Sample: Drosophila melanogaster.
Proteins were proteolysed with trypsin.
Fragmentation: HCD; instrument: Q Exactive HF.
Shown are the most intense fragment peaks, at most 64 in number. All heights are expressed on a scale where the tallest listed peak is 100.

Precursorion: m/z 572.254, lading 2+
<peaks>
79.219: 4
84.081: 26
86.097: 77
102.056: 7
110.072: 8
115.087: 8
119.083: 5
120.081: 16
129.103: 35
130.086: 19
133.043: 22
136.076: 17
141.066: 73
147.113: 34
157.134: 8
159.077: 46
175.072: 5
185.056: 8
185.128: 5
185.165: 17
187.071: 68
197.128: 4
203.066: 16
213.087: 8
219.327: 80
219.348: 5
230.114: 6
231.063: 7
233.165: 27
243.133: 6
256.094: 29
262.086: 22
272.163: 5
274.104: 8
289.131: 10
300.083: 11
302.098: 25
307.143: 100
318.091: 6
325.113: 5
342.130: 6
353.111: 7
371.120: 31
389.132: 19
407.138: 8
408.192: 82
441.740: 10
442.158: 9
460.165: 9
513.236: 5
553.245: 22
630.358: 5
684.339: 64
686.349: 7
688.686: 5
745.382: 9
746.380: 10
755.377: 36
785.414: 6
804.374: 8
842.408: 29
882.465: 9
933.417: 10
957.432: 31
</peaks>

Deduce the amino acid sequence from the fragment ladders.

From precursor m/z 572.254 and charge 2+, the neutral mass comes to 1142.493 Da.

Starting from water plus a proton (19.018), the y series reads from the C-terminus:
y1 147.113: +128.095 = K
y2 307.143: +160.030 = C(+57.02)
y3 408.192: +101.049 = T
y5 684.339: +276.147 = a gap, perhaps L/I + Y
y6 755.377: +71.038 = A
y7 842.408: +87.031 = S
y8 957.432: +115.024 = D
Delta (MH+ - last y): 186.07 = a gap, perhaps W, or A + D, or E + G

The b series is read from the N-terminus and starts from a proton (1.007):
b(n) 187.071: +186.064 = a gap, perhaps W, or A + D, or E + G
b(n) 302.098: +115.027 = D
b(n) 389.132: +87.034 = S
b(n) 460.165: +71.033 = A

Together the steps give [186.064 Da]DSA[276.147 Da]TC(cam)K, with each open stretch written as its mass.

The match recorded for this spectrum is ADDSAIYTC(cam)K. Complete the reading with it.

AD weighs 186.064, for the gap of 186.064.
IY weighs 276.147, for the gap of 276.147.
Its calculated mass is 1142.491 Da, and the precursor gives 1142.493.

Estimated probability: 99%
Ion assignments: {"84.081": "Imm-K-NH3", "86.097": "Imm-L/I", "129.103": "y1-H2O", "130.086": "y1-NH3", "133.043": "Imm-C(cam)", "136.076": "Imm-Y", "147.113": "y1", "157.134": "int. AI-CO", "159.077": "a2", "175.072": "int. DS-CO", "185.056": "int. DS-H2O", "185.128": "int. AI", "187.071": "b2", "203.066": "int. DS", "231.063": "int. DD", "262.086": "int. TC(cam)", "272.163": "int. SAI", "274.104": "a3", "289.131": "y2-H2O", "300.083": "int. DDS-H2O", "302.098": "b3", "307.143": "y2", "318.091": "int. DDS", "371.120": "b4-H2O", "389.132": "b4", "408.192": "y3", "442.158": "b5-H2O", "460.165": "b5", "553.245": "y4-H2O", "684.339": "y5", "755.377": "y6", "842.408": "y7", "957.432": "y8"}